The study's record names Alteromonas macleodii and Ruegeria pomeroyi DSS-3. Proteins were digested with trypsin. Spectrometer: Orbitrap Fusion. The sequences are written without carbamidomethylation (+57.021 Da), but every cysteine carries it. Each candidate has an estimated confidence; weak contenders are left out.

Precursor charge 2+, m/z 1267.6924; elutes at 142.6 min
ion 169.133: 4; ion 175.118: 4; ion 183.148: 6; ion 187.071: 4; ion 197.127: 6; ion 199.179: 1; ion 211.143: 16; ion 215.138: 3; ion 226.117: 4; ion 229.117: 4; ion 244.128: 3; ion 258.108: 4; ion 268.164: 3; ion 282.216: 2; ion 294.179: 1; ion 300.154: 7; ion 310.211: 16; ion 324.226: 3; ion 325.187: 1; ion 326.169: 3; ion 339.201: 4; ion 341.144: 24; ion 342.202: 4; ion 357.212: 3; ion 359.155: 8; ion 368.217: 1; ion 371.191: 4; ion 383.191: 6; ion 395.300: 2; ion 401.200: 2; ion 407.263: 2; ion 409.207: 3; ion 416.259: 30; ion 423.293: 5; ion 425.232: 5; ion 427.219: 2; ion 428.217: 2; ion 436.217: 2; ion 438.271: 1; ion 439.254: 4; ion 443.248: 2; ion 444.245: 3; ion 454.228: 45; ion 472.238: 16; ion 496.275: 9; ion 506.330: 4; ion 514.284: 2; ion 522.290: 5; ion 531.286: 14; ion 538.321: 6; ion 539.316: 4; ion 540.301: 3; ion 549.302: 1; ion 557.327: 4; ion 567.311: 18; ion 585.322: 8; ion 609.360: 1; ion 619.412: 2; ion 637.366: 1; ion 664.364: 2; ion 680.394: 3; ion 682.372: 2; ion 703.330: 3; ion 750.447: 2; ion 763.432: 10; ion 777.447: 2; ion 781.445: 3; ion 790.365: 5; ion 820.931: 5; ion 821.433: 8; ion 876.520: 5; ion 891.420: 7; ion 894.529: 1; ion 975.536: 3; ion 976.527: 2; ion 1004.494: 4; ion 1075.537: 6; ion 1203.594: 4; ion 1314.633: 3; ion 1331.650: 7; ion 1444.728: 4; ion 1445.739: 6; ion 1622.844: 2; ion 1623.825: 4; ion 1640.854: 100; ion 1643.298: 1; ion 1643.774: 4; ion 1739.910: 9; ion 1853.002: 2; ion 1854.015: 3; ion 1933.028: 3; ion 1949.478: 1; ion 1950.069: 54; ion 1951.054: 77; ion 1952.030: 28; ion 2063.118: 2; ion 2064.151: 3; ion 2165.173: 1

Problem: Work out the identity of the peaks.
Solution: [(175.118, "y1"), (416.259, "y4"), (531.286, "y5"), (703.330, "y7"), (790.365, "y8"), (891.420, "y9"), (1004.494, "y10"), (1075.537, "y11"), (1203.594, "y12"), (1331.650, "y13"), (1444.728, "y14"), (1640.854, "y16"), (820.931, "y16++"), (1739.910, "y17"), (1853.002, "y18"), (1950.069, "y19"), (975.536, "y19++"), (229.117, "b2"), (300.154, "b3"), (371.191, "b4"), (472.238, "b5"), (585.322, "b6"), (682.372, "b7"), (894.529, "b9"), (1314.633, "y13-NH3"), (1622.844, "y16-H2O"), (1623.825, "y16-NH3"), (1933.028, "y19-NH3"), (454.228, "b5-H2O"), (567.311, "b6-H2O"), (664.364, "b7-H2O"), (777.447, "b8-H2O"), (876.520, "b9-H2O"), (444.245, "a5"), (557.327, "a6"), (169.133, "internal VP-CO"), (183.148, "internal LP-CO"), (187.071, "internal DA"), (197.127, "internal VP"), (211.143, "internal LP"), (215.138, "internal TL"), (226.117, "internal AAT-H2O"), (244.128, "internal AAT"), (258.108, "internal DAA"), (310.211, "internal PLV"), (324.226, "internal LPL"), (357.212, "internal AATL"), (359.155, "internal DAAT"), (407.263, "internal PLVP"), (423.293, "internal LPLV"), (438.271, "internal PVIQ"), (506.330, "internal PLVPV"), (619.412, "internal PLVPVI"), (637.366, "internal PVIQQA"), (821.433, "y16++ iso1"), (1445.739, "y14 iso1"), (1854.015, "y18 iso1")]

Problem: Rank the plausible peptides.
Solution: IDAATLPLVPVIQQALTSGDDGALR (prob. 99%)

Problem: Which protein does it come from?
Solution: Phosphatidate cytidylyltransferase (SPO1674, Q5LSU2, Ruegeria pomeroyi), residues 78 to 102.

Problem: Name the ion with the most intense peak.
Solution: For m/z 1640.854, the assignment is y16: the last 16 residues (PVIQQALTSGDDGALR), charge 1+.